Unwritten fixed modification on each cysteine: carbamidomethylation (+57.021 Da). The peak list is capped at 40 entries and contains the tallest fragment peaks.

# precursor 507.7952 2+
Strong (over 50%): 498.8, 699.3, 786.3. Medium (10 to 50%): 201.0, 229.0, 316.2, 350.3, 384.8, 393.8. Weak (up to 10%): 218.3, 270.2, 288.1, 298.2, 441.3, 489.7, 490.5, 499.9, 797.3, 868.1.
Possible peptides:
#1 DLSPASLLAK, probability 90%
Chemical formula: C45H79N11O15; Calculated monoisotopic mass: 1013.5757 Da; Cleavages seen: 4 of 9; Protein match: argininosuccinate synthase (LOC_Os12g13320, Q2QVC1); Organism: Oryza sativa
Fragment matches: a2 or y2-NH3 201.0 | b2 229.0 | a3 288.1 | b3-H2O 298.2 | b3 316.2 | y7(2+) 350.3 | y8-H2O(2+) 384.8 | y8(2+) 393.8 | prec-H2O(2+) 498.8 | y7 699.3 | y8 786.3 | b8 797.3 | b9 868.1

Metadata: Species sampled: Oryza sativa. Conditions of this sample: material: undifferentiated cultured cells; extract: tryptic digest; fraction: SCX fraction 2. The enzyme used for digestion was trypsin. Instrument = LTQ Orbitrap. Low-resolution MS/MS; allow 0.5 m/z on fragment masses.